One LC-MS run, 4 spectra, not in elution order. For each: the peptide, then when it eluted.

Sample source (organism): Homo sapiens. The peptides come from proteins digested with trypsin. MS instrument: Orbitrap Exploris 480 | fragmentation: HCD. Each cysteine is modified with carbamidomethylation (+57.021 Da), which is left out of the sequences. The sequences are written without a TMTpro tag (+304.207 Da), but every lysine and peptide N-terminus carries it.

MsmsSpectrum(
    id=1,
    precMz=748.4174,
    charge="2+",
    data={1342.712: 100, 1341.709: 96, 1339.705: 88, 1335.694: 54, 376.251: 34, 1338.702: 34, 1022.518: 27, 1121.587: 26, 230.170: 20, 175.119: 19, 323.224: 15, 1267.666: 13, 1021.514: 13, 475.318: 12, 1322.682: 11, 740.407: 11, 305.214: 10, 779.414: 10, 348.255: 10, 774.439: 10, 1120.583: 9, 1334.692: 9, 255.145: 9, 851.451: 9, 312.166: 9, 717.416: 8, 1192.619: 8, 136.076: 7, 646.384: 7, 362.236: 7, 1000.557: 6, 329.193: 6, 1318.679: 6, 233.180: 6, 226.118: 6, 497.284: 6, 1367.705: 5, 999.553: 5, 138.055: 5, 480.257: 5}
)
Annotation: 175.12 y1; 226.12 int AGP; 255.15 y2-17; 305.21 cleaved tag; 312.17 y3-17; 329.19 y3; 348.26 a1; 376.25 b1; 475.32 b2; 480.26 y5-17; 497.28 y5; 646.38 b4; 717.42 b5; 774.44 b6; 779.41 y9; 999.55 b9; 1000.56 b9+i; 1021.51 y12; 1120.58 y13
First choice: AVGNAGPAGPAGPR (confidence 99%)
tR = 36.4 min

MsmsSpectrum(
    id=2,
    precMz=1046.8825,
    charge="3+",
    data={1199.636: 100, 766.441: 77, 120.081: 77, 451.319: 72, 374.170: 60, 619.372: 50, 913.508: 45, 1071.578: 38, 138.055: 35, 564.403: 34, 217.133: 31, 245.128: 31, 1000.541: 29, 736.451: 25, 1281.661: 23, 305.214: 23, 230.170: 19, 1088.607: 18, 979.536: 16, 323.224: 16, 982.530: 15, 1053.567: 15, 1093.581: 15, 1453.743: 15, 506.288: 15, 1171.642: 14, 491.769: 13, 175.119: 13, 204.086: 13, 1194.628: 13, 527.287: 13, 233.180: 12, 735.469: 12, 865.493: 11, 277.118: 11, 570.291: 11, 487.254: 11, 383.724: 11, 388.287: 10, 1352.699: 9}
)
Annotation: 120.08 immonium F; 217.13 int PF-28; 245.13 int PF; 277.12 int FE; 305.21 cleaved tag; 374.17 int PFE; 451.32 y1; 487.25 int PFEI; 506.29 b2; 564.40 y2; 619.37 b3; 736.45 y4; 766.44 b4; 865.49 y5; 913.51 b5; 979.54 y6; 982.53 b6-18; 1000.54 b6; 1053.57 b7-18; 1071.58 b7; 1093.58 y7; 1171.64 a8; 1194.63 y8; 1199.64 b8; 1281.66 y9; 1352.70 y10; 1453.74 y11
First choice: NSLFFSAQPFEITASTNNEGN(deam)LK (confidence 90%)
tR = 101.9 min

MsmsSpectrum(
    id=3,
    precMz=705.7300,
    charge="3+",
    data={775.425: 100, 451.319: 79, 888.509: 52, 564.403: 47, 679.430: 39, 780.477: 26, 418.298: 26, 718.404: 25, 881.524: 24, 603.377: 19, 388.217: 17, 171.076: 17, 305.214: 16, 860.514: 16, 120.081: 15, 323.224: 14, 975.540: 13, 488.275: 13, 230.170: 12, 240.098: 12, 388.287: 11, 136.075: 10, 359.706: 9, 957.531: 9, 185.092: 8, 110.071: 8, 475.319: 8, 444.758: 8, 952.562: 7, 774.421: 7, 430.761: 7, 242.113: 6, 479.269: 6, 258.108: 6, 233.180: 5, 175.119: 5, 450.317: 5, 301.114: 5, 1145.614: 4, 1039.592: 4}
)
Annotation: 301.11 int GQD; 305.21 cleaved tag; 418.30 b1; 451.32 y1; 475.32 b2; 564.40 y2; 603.38 b3; 679.43 y3; 718.40 b4; 775.43 b5; 780.48 y4; 860.51 a6; 881.52 y5; 888.51 b6; 952.56 y6; 957.53 b7-18; 975.54 b7; 1039.59 y7; 1145.61 b9-18
First choice: IGQDGISTSATTN(deam)LK (confidence 99%)
tR = 74.3 min

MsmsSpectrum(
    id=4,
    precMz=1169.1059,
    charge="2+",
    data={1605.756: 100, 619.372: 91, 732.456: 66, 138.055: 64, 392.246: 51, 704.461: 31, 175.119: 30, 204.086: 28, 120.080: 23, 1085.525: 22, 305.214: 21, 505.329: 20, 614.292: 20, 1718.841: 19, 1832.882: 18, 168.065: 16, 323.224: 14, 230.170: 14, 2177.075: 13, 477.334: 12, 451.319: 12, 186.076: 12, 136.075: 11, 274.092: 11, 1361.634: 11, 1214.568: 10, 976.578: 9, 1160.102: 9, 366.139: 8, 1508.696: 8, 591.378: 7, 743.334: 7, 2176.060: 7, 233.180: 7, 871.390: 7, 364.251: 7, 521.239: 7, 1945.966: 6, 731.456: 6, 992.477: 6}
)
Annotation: 120.08 immonium F; 136.08 immonium Y; 175.12 y1; 305.21 cleaved tag; 364.25 a1; 392.25 b1; 477.33 a2; 505.33 b2; 521.24 int PFFE; 591.38 a3; 614.29 y4; 619.37 b3; 704.46 a4; 732.46 b4; 743.33 y5; 871.39 y6; 976.58 b6; 1085.53 y8; 1160.10 p-18^2; 1214.57 y9; 1361.63 y10; 1508.70 y11; 1605.76 y12; 1718.84 y13; 1832.88 y14; 1945.97 y15
First choice: SINLPFFETLQEYFER (confidence 99%)
tR = 106.1 min